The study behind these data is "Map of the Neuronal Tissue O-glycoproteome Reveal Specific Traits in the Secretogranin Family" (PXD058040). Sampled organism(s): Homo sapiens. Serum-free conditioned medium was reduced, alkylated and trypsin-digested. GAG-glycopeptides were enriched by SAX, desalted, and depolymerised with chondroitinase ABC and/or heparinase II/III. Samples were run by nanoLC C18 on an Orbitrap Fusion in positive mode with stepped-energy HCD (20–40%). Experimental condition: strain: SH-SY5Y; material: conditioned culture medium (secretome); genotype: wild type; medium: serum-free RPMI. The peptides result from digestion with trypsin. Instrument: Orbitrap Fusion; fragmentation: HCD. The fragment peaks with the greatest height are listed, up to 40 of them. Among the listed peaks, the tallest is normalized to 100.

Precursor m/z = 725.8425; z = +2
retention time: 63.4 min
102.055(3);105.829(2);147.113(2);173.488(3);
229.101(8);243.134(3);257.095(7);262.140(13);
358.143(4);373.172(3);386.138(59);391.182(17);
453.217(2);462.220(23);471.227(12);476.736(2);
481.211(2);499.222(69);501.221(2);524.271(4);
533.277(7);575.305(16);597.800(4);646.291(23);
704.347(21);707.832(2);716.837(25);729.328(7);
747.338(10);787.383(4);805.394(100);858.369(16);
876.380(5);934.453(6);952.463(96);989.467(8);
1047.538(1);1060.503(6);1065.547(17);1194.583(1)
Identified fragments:
y1 +K 147.113
y2 +D 262.140
y3 +E 391.182
y4 +A 462.220
y5 +L 575.305
y6 +E 704.347
y7 +T 805.394
y8 +F 952.463
y8++ 476.736
y9 +L 1065.547
y9++ 533.277
y10 +E 1194.583
y10++ 597.800
b2 +C(+39.99)L 257.095
b3 +E 386.138
b4 +L 499.222
b5 +F 646.291
b6 +T 747.338
b7 +E 876.380
b8 +L 989.467
b9 +A 1060.503
y3-H2O 373.172
y7-H2O 787.383
y8-H2O 934.453
y9-H2O 1047.538
y9-H2O++ 524.271
b4-H2O 481.211
b6-H2O 729.328
b7-H2O 858.369
a2 229.101
a3 358.143
a4 471.227
parent-H2O++ 716.837
int(LE) 243.134
Imm-E 102.055
Sequences that fit:
#1 C(+39.99)LELFTELAEDK (likely)
Neutral mass: 1449.670 Da